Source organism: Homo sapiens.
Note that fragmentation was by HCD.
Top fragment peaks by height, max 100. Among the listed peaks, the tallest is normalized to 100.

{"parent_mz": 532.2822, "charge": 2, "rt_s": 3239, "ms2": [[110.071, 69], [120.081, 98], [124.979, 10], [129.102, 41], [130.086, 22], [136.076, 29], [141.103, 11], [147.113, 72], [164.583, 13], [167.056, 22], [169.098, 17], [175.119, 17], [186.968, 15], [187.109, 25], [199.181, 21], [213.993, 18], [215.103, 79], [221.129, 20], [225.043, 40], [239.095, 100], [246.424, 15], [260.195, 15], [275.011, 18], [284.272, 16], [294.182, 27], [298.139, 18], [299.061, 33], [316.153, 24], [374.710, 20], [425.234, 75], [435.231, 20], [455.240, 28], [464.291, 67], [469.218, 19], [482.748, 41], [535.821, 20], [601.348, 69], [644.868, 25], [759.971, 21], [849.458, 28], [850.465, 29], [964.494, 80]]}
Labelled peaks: 147.113: y(1), 294.182: y(2), 464.291: y(4), 601.348: y(5), 374.710: y(6)^2, 849.458: y(7), 425.234: y(7)^2, 964.494: y(8), 482.748: y(8)^2, 215.103: b(2), 316.153: b(3), 129.102: y(1)-H2O, 130.086: y(1)-NH3, 298.139: b(3)-H2O, 187.109: a(2), 455.240: internal FHGL, 110.071: imm H, 120.081: imm F, 850.465: y(7) 13C
Rank 1: VDTFHGLFK
Confidence in the match: very high
Could also be: -
Modified residues: none
Chemical formula: C51H74N12O13